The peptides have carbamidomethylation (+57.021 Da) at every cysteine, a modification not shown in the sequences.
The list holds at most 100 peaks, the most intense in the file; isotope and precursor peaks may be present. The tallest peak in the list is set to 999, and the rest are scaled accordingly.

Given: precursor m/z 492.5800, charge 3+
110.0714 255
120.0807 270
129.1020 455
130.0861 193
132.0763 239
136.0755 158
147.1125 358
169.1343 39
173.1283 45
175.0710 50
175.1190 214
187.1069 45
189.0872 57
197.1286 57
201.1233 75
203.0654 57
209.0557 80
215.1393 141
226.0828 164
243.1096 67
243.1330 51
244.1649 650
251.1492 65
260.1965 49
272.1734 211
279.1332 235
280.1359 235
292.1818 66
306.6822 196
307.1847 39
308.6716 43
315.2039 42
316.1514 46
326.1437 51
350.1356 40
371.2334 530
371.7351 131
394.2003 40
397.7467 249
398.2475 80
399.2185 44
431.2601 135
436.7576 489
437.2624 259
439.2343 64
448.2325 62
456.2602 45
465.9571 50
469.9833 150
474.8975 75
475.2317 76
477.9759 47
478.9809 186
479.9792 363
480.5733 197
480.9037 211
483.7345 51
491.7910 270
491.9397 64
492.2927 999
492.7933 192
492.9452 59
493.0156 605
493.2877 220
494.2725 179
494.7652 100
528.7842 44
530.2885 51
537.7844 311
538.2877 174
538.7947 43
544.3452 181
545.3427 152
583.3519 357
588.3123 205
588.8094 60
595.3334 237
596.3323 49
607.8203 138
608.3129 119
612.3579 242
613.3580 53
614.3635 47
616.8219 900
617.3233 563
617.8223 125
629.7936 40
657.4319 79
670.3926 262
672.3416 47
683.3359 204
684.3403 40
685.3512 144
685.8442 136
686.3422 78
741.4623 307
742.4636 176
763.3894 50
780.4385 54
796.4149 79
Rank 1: NQGTSDFLPSRPR via the M+1 peak
Confidence: more likely than not
Runners-up: N[+0.9840]QGTSDFLPSRPR - less likely; NQ[+0.9840]GTSDFLPSRPR - less likely
Organism: Homo sapiens
Fragment annotation (first sequence):
| m/z | ion |
|---|---|
| 120.0807 | Imm-F |
| 175.1190 | y1 |
| 226.0828 | b2-NH3 |
| 243.1096 | b2 |
| 272.1734 | y2 |
| 306.6822 | y5++ |
| 307.1847 | y5++ iso1 |
| 350.1356 | int(SDF) |
| 436.7576 | y7++ |
| 437.2624 | y7++ iso1 |
| 494.2725 | y8++ |
| 528.7842 | y9-H2O++ |
| 537.7844 | y9++ |
| 538.2877 | y9++ iso1 |
| 588.3123 | y10++ |
| 588.8094 | y10++ iso1 |
| 595.3334 | y5-NH3 |
| 596.3323 | y5-NH3 iso1 |
| 607.8203 | y11-H2O++ |
| 608.3129 | y11-NH3++ |
| 612.3579 | y5 |
| 613.3580 | y5 iso1 |
| 616.8219 | y11++ |
| 617.3233 | y11++ iso1 |
| 617.8223 | y11++ iso2 |
| 672.3416 | y12-NH3++ |
Likely interfering peptide: STHLIGNIK/2 at m/z 491.79, with y1 147.1125, b2 189.0872, y2 260.1965, b3 326.1437, y4 431.2601, y5 544.3452, y6 657.4319

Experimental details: The sample material stems from Homo sapiens. For digestion, trypsin was used. MS2 fragmentation method: HCD.